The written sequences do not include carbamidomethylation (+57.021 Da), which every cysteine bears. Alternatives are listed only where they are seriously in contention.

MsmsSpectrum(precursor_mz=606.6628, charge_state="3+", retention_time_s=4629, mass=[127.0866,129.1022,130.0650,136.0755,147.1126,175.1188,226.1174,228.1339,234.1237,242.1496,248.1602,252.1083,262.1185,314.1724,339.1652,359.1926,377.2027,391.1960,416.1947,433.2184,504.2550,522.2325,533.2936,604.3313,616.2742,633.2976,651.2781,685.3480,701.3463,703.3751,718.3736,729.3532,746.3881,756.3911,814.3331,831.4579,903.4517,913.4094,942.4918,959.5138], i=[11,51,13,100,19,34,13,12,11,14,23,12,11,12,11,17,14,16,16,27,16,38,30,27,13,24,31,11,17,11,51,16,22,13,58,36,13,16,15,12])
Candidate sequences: {"NFK[+43.0058]AELLQLNAGVETK": "highly likely"}
PTMs: carbamylation on K3
Monoisotopic mass: 1816.9683 Da
Matched intensity: 56%
Backbone bonds with an ion: 13 of 15
Neutral mass: 1816.967 Da
Stretches of unproven order: N1-F2, G12-V13
Fragment assignments:
| m/z | ion |
|---|---|
| 147.1126 | y1+ |
| 248.1602 | y2+ |
| 377.2027 | y3+ |
| 533.2936 | y5+ |
| 604.3313 | y6+ |
| 718.3736 | y7+ |
| 831.4579 | y8+ |
| 959.5138 | y9+ |
| 262.1185 | b2+ |
| 433.2184 | b3+ |
| 504.2550 | b4+ |
| 633.2976 | b5+ |
| 746.3881 | b6+ |
| 129.1022 | y1-H2O+ |
| 359.1926 | y3-H2O+ |
| 701.3463 | y7-NH3+ |
| 942.4918 | y9-NH3+ |
| 416.1947 | b3-NH3+ |
| 616.2742 | b5-NH3+ |
| 729.3532 | b6-NH3+ |
| 234.1237 | a2+ |
| 228.1339 | int(LN) |
| 242.1496 | int(LQ) |
| 314.1724 | int(AEL) |

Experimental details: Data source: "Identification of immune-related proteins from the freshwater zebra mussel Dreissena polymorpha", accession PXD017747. The origin of the sample is Dreissena polymorpha. The digestion used trypsin. Data were collected on Q Exactive HF.